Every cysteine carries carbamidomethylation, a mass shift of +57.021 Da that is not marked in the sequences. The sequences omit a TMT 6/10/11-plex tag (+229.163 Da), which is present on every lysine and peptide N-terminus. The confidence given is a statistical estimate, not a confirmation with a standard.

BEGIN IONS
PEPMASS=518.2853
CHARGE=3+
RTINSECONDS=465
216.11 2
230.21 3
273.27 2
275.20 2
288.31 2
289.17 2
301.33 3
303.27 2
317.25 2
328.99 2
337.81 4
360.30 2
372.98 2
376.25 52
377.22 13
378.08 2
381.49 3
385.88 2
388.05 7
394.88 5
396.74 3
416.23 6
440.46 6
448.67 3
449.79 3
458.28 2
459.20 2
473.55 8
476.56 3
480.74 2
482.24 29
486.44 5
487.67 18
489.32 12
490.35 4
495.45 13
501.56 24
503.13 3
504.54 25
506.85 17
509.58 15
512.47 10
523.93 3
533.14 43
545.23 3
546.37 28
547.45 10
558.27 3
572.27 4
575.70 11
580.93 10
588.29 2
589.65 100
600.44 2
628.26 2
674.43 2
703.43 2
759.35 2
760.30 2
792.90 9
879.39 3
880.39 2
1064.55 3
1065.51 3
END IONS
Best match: DISSCSQGIK 0.99
Matched intensity: 59%
Cleavages seen: 7 of 9
Protein: TBC1 domain family member 4 (TBC1D4, O60343)
Protein positions: 384-393
Residues whose order the peaks leave open: D1-I2, S4-C5
Fragment matches:
376.25,y1+ +K
489.32,y2+ +I
546.37,y3+ +G
674.43,y4+ +Q
337.81,y4++
381.49,y5++ +S
458.28,b2+ +DI
545.23,b3+ +S
396.74,b5++ +SC
879.39,b6+ +S
1064.55,b8+ +QG
533.14,b8++
589.65,b9++ +I
495.45,b7-H2O++
317.25,a1+
504.54,b7++ or y7++
512.47,p-H2O+++
377.22,y1+ isotope
490.35,y2+ isotope
547.45,y3+ isotope
880.39,b6+ isotope

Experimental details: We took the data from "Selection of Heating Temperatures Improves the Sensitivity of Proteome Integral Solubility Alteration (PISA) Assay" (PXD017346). Organism: Homo sapiens. Sample details: material: cell line lysate. Enzyme: trypsin. MS2 spectra: CID, acquired on Orbitrap Fusion. Fragment tolerance: 0.5 m/z.